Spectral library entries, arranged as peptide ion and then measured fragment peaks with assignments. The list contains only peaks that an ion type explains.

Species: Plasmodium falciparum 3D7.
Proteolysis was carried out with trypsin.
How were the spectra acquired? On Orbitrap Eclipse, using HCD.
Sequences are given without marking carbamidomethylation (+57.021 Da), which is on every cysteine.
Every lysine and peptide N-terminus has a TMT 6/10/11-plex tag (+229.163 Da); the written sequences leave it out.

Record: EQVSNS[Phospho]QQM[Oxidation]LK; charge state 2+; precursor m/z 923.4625
230.170 / 1.00 intact tag
331.218 / 0.16 a1
359.213 / 0.30 b1
376.276 / 0.27 y1
459.277 / 0.11 a2
487.271 / 0.29 b2
489.360 / 0.10 y2
558.345 / 0.04 a3
572.397 / 0.09 y3-CH4SO
586.340 / 0.08 b3
655.362 / 0.07 b4-H2O
673.373 / 0.03 b4
700.455 / 0.04 y4-CH4SO
769.404 / 0.05 b5-H2O
787.413 / 0.02 b5
856.437 / 0.03 b6-H3PO4
984.494 / 0.07 b7-H3PO4
1112.553 / 0.04 b8-H3PO4
1196.591 / 0.04 y8-CH4SO
How sure: 98%

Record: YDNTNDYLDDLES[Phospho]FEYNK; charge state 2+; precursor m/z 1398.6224
120.081 / 0.02 immonium F
136.076 / 0.05 immonium Y
216.098 / 0.01 internal NT
230.077 / 0.02 internal DN
230.170 / 1.00 intact tag
331.125 / 0.02 internal DNT
344.145 / 0.02 internal LDD
365.239 / 0.10 a1
376.276 / 0.17 y1
392.182 / 0.01 internal DYL
393.140 / 0.01 internal NDY
393.234 / 0.12 b1
473.292 / 0.03 y2-NH3
490.319 / 0.11 y2
508.260 / 0.31 b2
594.309 / 0.04 a3
605.277 / 0.01 b3-NH3
622.303 / 0.09 b3
653.382 / 0.09 y3
695.356 / 0.05 a4
705.341 / 0.01 b4-H2O
723.351 / 0.03 b4
764.414 / 0.02 y4-H2O
782.424 / 0.03 y4
809.397 / 0.02 a5
820.372 / 0.01 b5-NH3
837.394 / 0.04 b5
929.492 / 0.02 y5
934.409 / 0.02 b6-H2O
935.398 / 0.04 b6-NH3
952.420 / 0.20 b6
953.422 / 0.21 b6 M+1
998.513 / 0.03 y6-H3PO4
999.516 / 0.03 y6-H3PO4 M+1
1087.488 / 0.02 a7
1115.482 / 0.03 b7
1127.554 / 0.02 y7-H3PO4
1128.558 / 0.02 y7-H3PO4 M+1
1228.572 / 0.01 b8
1229.570 / 0.02 b8 M+1
1240.639 / 0.01 y8-H3PO4
1343.593 / 0.02 b9
1344.597 / 0.03 b9 M+1
1458.618 / 0.02 b10
1459.621 / 0.03 b10 M+1
How sure: 99%